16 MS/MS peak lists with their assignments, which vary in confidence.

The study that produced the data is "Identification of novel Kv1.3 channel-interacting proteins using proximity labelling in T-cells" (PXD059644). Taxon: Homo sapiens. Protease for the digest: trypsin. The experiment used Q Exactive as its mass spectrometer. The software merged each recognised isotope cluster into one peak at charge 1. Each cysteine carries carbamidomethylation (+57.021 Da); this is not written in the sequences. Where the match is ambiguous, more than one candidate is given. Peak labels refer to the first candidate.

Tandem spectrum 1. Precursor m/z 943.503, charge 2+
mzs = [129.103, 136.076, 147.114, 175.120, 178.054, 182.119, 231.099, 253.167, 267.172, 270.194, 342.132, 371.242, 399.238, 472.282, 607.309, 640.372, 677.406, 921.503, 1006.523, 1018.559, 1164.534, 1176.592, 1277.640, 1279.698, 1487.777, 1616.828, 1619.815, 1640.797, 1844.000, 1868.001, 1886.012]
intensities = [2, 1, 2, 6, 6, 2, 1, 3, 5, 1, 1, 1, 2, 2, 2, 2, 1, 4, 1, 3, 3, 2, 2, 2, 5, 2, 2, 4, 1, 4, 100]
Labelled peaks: 175.12: y1, 253.17: b2-NH3, 270.19: b2, 371.24: a3, 399.24: b3, 607.31: y5, 1176.59: y10, 1277.64: y11, 1279.70: b11, 1487.78: y13, 1616.83: y14, 1886.01: prec
Match: IREPLTAQQLETTTER
Confidence: 0.90
Protein's organism: Homo sapiens

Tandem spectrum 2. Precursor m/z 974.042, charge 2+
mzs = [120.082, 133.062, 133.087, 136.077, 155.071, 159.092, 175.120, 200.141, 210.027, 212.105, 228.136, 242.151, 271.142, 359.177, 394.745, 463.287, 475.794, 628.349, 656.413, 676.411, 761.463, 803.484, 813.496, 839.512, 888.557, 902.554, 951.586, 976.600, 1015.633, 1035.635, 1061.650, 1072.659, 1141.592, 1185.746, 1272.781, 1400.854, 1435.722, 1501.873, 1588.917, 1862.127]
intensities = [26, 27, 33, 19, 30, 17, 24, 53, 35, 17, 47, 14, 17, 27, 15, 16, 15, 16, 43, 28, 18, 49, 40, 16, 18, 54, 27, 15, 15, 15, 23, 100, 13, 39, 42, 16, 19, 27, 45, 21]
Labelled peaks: 120.08: imm. F, 175.12: y1, 200.14: a2, 228.14: b2, 359.18: b3, 656.41: y6, 803.48: y7, 902.55: y8, 1015.63: y9, 1072.66: y10, 1185.75: y11, 1272.78: y12, 1501.87: y14, 1588.92: y15
Match: NLMSTQSLGIVFGPTLLR
Confidence: 0.99
Protein's organism: Homo sapiens

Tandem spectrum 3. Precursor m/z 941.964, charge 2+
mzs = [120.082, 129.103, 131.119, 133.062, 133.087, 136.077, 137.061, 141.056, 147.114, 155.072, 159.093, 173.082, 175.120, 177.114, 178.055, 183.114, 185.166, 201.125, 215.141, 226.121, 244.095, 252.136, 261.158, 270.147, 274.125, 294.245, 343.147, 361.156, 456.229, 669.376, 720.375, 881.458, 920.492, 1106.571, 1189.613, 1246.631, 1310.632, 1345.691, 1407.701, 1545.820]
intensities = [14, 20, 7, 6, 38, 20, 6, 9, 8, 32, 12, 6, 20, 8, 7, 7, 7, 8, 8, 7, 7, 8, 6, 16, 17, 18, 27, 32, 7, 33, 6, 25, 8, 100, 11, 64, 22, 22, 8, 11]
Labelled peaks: 120.08: imm. F, 175.12: y1, 183.11: internal-SL-H2O, 201.13: internal-SL, 226.12: internal-PQ, 274.13: b2, 343.15: b3-H2O, 361.16: b3, 456.23: b4-H2O, 669.38: y5, 881.46: y7, 1106.57: y9, 1189.61: y10-CH4SO, 1246.63: y11-CH4SO, 1310.63: y11, 1545.82: y14-CH4SO
Match: ICSLVGM(+15.99)PQPDFSFLR
Confidence: 0.90
Protein's organism: Homo sapiens

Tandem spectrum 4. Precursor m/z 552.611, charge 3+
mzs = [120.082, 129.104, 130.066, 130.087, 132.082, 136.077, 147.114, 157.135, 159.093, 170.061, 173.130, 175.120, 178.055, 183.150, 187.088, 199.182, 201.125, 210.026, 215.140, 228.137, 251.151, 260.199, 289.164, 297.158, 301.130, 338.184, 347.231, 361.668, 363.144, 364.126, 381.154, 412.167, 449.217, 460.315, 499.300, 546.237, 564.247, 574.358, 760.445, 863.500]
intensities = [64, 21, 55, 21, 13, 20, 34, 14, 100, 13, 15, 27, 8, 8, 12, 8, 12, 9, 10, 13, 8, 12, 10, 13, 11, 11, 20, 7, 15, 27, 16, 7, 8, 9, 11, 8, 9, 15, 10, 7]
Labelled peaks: 129.10: y1-H2O, 130.09: y1-NH3, 147.11: y1, 159.09: imm. W, 173.13: internal-LS-CO, 201.13: internal-LS, 228.14: internal-NL, 251.15: internal-HL, 260.20: y2, 301.13: internal-WN, 338.18: internal-HLS, 347.23: y3, 363.14: b3-H2O, 364.13: b3-NH3, 381.15: b3, 460.32: y4, 564.25: b5-NH3, 574.36: y5, 760.45: y6
Match: QDHLSWEWNLSIK
Confidence: 0.99
Protein's organism: Homo sapiens

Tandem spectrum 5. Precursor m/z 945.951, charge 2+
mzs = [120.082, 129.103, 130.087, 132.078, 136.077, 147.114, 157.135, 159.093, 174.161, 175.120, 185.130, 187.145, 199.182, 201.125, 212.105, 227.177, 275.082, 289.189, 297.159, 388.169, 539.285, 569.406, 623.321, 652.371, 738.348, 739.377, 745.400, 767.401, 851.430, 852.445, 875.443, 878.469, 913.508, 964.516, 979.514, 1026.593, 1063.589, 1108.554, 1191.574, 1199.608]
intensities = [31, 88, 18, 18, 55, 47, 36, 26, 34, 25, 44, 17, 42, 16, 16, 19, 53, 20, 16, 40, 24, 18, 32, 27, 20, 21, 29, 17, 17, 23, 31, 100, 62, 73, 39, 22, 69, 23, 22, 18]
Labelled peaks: 129.10: y1-H2O, 130.09: y1-NH3, 136.08: imm. Y, 147.11: y1, 157.14: a2, 185.13: b2, 539.29: y5, 652.37: y6, 878.47: y8, 979.51: y9, 1199.61: y11
Match: AILSCM(+15.99)GYTPELGTAYK
Confidence: 0.90
Protein's organism: Homo sapiens

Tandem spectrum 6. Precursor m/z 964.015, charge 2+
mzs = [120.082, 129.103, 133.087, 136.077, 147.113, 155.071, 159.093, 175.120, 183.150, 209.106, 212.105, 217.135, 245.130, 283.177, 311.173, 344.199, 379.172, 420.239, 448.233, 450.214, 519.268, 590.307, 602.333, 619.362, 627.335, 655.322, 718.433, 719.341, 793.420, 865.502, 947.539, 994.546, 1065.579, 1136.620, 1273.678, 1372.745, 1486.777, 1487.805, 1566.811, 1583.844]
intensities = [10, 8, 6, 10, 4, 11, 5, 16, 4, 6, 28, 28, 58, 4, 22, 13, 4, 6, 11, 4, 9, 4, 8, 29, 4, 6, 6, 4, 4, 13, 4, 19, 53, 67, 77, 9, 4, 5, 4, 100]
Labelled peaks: 120.08: imm. F, 175.12: y1, 209.11: internal-HA, 212.11: internal-PN, 217.14: a2, 245.13: b2, 311.17: internal-VPN, 344.20: b3, 448.23: internal-PNVH, 519.27: internal-PNVHA, 590.31: internal-PNVHAA, 602.33: y5-NH3, 619.36: y5, 718.43: y6, 865.50: y7, 994.55: y8, 1065.58: y9, 1136.62: y10, 1273.68: y11, 1372.75: y12, 1486.78: y13, 1566.81: y14-NH3, 1583.84: y14
Match: PFVPNVHAAEFVPSFLR
Confidence: 0.90

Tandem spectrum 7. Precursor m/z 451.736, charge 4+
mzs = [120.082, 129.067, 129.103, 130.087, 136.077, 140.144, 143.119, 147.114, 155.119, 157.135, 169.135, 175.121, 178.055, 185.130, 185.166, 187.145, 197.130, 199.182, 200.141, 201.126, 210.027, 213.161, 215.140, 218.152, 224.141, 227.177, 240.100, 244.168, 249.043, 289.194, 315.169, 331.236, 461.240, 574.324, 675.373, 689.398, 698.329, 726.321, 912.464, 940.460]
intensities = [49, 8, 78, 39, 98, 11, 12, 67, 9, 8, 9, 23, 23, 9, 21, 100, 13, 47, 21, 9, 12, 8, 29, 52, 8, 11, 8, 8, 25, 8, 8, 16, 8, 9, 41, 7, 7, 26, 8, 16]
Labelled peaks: 129.10: y1-H2O, 130.09: y1-NH3, 147.11: y1, 200.14: y2-H2O, 201.13: y2-NH3, 218.15: y2, 315.17: b3, 461.24: y5
Match: KEGRETLWTIEEGGAK
Confidence: 0.45

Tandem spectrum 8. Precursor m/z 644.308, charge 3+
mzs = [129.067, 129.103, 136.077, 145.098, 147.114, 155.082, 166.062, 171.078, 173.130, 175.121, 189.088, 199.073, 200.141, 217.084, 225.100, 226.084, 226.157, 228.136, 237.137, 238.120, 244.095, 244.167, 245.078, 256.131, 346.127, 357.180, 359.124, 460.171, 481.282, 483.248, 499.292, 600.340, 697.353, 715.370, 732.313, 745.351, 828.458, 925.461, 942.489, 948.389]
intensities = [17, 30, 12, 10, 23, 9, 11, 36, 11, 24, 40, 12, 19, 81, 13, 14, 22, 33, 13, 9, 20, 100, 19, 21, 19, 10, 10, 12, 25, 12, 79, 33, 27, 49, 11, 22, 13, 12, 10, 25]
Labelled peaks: nothing assigned
Match: not identified

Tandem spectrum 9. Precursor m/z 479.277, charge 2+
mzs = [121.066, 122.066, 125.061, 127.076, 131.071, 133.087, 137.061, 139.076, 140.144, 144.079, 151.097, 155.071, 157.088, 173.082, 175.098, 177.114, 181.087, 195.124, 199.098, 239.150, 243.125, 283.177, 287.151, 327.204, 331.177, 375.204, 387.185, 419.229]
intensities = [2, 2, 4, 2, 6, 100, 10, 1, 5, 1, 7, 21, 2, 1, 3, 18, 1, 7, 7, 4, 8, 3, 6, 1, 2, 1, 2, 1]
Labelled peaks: nothing assigned
Match: none found

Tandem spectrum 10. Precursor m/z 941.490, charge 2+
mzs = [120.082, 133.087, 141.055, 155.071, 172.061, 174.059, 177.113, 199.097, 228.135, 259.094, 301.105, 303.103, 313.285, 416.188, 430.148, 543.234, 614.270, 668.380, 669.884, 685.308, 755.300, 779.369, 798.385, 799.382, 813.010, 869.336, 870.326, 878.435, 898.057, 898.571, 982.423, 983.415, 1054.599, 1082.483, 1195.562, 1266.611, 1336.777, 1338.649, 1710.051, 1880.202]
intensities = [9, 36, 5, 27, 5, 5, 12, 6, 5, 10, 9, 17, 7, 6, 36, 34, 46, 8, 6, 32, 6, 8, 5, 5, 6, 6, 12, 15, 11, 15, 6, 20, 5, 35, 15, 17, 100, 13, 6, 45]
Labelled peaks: nothing assigned
Match: unassigned

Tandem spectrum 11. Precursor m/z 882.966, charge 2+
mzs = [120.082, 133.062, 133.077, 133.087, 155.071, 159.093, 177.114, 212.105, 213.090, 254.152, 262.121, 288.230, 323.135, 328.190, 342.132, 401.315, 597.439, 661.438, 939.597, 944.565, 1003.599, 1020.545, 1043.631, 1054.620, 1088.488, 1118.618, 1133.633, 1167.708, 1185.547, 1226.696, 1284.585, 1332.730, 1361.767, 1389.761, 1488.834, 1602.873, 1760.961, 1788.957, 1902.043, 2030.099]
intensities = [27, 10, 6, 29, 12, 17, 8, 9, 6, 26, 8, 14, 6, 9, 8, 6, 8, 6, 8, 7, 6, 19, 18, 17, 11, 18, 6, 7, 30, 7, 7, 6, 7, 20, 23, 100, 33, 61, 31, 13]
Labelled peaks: nothing assigned
Match: not identified

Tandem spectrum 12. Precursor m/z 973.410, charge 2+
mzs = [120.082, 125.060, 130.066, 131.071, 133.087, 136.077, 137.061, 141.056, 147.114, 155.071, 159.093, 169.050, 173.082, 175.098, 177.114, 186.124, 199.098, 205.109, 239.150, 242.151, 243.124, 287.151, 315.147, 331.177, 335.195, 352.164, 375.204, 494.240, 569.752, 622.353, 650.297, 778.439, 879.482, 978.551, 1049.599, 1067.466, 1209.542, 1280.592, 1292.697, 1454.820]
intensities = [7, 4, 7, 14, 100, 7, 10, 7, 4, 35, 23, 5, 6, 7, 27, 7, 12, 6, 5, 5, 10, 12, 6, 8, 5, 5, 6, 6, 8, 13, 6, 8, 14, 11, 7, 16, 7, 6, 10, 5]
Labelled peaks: nothing assigned
Match: no reliable match

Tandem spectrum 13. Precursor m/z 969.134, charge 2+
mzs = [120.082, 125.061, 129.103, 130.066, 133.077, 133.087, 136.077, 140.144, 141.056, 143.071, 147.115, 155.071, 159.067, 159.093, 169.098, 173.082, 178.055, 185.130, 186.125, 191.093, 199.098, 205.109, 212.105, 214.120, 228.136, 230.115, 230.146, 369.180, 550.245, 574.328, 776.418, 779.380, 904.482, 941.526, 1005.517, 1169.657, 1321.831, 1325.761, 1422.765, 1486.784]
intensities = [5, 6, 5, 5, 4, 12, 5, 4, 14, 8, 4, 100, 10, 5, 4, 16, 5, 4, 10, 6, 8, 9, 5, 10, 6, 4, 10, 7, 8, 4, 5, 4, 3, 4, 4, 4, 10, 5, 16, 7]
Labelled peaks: nothing assigned
Match: no reliable match

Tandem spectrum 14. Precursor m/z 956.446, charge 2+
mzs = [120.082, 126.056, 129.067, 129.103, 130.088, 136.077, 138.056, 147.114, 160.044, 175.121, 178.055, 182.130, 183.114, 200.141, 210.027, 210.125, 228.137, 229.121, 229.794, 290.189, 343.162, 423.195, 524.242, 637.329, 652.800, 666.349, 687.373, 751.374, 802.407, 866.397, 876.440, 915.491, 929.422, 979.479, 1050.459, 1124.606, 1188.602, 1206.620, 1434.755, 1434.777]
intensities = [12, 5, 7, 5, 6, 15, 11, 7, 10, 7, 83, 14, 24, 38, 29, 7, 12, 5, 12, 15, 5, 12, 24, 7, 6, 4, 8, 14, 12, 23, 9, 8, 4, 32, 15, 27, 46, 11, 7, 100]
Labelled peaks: nothing assigned
Match: unidentified

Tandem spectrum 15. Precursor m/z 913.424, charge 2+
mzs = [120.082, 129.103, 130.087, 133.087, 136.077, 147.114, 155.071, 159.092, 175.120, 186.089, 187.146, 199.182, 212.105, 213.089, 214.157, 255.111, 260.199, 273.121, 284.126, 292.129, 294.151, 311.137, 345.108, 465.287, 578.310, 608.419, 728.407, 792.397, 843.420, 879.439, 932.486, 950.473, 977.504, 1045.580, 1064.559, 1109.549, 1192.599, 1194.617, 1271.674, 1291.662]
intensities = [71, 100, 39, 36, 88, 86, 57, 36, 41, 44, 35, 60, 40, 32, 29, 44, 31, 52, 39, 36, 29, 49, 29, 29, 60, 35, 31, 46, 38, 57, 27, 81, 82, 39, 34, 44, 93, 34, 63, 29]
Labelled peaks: 120.08: imm. F, 129.10: y1-H2O, 130.09: y1-NH3, 147.11: y1, 186.09: b2, 255.11: b3-H2O, 273.12: b3, 284.13: internal-PDA, 294.15: y2, 792.40: y7, 1271.67: y12-CH4SO
Match: QGSMSPDAFLAEANLM(+15.99)K
Confidence: 0.90
Protein's organism: Homo sapiens

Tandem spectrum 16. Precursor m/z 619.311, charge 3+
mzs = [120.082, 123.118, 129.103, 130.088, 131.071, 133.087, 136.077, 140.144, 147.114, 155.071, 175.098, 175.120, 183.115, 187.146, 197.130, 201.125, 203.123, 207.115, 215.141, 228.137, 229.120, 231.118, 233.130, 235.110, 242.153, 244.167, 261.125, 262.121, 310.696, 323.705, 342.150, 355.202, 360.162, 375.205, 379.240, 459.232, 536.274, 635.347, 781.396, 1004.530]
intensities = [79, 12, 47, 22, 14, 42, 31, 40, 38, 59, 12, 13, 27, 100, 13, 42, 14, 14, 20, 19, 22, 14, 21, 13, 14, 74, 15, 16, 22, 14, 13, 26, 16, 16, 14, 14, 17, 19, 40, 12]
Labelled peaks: 120.08: imm. F, 129.10: y1-H2O, 130.09: y1-NH3, 136.08: imm. Y, 147.11: y1, 201.13: a2, 229.12: b2, 244.17: y2, 342.15: b3-H2O, 355.20: y3-H2O, 360.16: b3, 459.23: b4, 536.27: y4, 635.35: y5
Match: EVMVLNATESFVYEPK
Confidence: 0.90
Protein's organism: Homo sapiens